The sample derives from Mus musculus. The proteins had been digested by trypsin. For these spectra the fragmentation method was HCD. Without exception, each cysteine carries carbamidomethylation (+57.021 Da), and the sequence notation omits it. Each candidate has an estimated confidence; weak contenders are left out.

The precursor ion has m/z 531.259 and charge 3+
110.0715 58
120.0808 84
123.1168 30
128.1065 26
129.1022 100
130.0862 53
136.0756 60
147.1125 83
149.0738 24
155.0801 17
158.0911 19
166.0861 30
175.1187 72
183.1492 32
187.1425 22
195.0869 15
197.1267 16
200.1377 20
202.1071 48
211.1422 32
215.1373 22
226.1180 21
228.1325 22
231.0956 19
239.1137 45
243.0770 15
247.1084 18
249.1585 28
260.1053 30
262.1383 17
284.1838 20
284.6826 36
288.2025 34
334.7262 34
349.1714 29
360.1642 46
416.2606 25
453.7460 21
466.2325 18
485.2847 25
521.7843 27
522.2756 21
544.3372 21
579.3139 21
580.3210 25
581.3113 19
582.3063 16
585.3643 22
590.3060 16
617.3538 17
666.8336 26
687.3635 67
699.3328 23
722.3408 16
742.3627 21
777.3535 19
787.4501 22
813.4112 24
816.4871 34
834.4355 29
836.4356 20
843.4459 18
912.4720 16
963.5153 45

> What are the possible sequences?
MQIM(+15.99)THFPGAISDK
Estimated confidence: 0.99
Close rivals: n/a

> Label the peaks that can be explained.
110.0715 (imm H) | 120.0808 (imm F) | 129.1022 (y1-H2O) | 130.0862 (y1-NH3) | 147.1125 (y1) | 166.0861 (y3-H2O 2+) | 226.1180 (internal PGA) | 243.0770 (b2-NH3) | 260.1053 (b2) | 262.1383 (y2) | 349.1714 (y3) | 590.3060 (y6) | 666.8336 (y12 2+) | 687.3635 (y7) | 722.3408 (y13-NH3 2+) | 834.4355 (y8)

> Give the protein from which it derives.
D-beta-hydroxybutyrate dehydrogenase, mitochondrial (Bdh1, Q80XN0), residues 326 to 339.

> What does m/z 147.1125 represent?
Identity of m/z 147.1125: y1 - the last residue (K), charge 1+.

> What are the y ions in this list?
y1, y2, y3, y6, y7, y8 and y12.

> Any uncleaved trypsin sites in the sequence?
No.